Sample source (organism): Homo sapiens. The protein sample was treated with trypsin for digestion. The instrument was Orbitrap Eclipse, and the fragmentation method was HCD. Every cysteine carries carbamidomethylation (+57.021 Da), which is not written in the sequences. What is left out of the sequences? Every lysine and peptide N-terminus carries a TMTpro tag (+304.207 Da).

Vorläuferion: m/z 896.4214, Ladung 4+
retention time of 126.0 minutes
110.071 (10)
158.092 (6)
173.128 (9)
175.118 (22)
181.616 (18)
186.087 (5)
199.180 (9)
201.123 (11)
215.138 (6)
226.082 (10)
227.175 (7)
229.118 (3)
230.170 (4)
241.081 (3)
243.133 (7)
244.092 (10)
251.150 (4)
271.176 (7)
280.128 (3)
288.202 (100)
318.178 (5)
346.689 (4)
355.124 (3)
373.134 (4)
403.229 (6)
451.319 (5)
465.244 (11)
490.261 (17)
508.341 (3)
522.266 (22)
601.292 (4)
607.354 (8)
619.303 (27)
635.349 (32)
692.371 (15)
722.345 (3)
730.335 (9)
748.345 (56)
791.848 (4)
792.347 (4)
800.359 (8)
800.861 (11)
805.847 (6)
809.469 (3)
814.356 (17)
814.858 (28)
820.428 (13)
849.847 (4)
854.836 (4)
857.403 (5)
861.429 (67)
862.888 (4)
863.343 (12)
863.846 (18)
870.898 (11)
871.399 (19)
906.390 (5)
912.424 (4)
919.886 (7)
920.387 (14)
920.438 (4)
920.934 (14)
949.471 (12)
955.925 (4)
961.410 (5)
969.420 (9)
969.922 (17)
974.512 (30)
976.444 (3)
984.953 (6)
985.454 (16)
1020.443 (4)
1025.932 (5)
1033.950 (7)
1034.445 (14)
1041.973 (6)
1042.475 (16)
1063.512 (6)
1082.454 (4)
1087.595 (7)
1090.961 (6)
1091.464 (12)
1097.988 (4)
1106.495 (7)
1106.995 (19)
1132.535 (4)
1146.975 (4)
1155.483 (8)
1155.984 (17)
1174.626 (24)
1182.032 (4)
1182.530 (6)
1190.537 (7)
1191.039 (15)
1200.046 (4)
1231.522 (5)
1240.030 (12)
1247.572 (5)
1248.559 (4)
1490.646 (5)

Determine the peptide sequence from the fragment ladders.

A precursor at m/z 896.4214 with charge 4+ means a neutral mass of 3581.656 Da.

y series, reading in from the C-terminus, initial value water plus a proton (19.018):
y1 175.118: +156.100 = R
y2 288.202: +113.084 = L/I
y3 403.229: +115.027 = D
y4 490.261: +87.032 = S
y5 619.303: +129.042 = E
y6 748.345: +129.042 = E
y7 861.429: +113.084 = L/I
y8 974.512: +113.083 = L/I
y9 1087.595: +113.083 = L/I
y10 1174.626: +87.031 = S
Beyond the last y ion, up to the whole peptide (MH+): 2408.04 = a gap, left open

b series (read from the N-terminus; start 1.007, a proton):
b1 465.244: +464.237 = C(+57.02) with the terminal +304.21
b2 522.266: +57.022 = G
b3 635.349: +113.083 = L/I
b4 692.371: +57.022 = G
b5 820.428: +128.057 = Q
b6 949.471: +129.043 = E
b7 1063.512: +114.041 = N

Joining the ladders at b 1063.512 and y 1174.626: 1345.53 = a gap, left open

Sequence with mass gaps: CGLGQEN(1345.53 Da)SLLLEESDLR. I and L are not distinguished.

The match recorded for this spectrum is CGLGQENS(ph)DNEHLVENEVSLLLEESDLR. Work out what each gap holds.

1345.53 Da is S(ph)DNEHLVENEV, whose residues add up to 1345.519.
The peptide's calculated mass is 3581.652 Da.

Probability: 0.99
Ions assigned:
110.071,Imm-H
158.092,y1-17
173.128,int. SL-28
175.118,y1
186.087,int. GQ
199.180,int. LL-28
201.123,int. SL
215.138,int. LE-28
226.082,int. EN-18
227.175,int. LL
229.118,int. VE
243.133,int. LE
244.092,int. EN
251.150,int. HL
271.176,y2-17
288.202,y2
355.124,int. ENE-18
373.134,int. ENE
403.229,y3
465.244,b1
490.261,y4
522.266,b2
601.292,y5-18
607.354,a3
619.303,y5
635.349,b3
692.371,b4
730.335,y6-18
748.345,y6
814.356,b12-98(2+)
814.858,b12-98(2+) M+1
820.428,b5
854.836,b12-17(2+)
861.429,y7
863.343,b12(2+)
863.846,b12(2+) M+1
870.898,b13-98(2+)
871.399,b13-98(2+) M+1
919.886,b13(2+)
920.387,b13(2+) M+1
920.438,b14-98(2+)
949.471,b6
969.420,b14(2+)
969.922,b14(2+) M+1
974.512,y8
984.953,b15-98(2+)
1033.950,b15(2+)
1034.445,b15(2+) M+1
1041.973,b16-98(2+)
1063.512,b7
1082.454,b16-17(2+)
1087.595,y9
1090.961,b16(2+)
1091.464,b16(2+) M+1
1106.495,b17-98(2+)
1132.535,b8-98
1146.975,b17-17(2+)
1155.483,b17(2+)
1155.984,b17(2+) M+1
1174.626,y10
1240.030,b19-17(2+)
1247.572,b9-98
1490.646,b11-98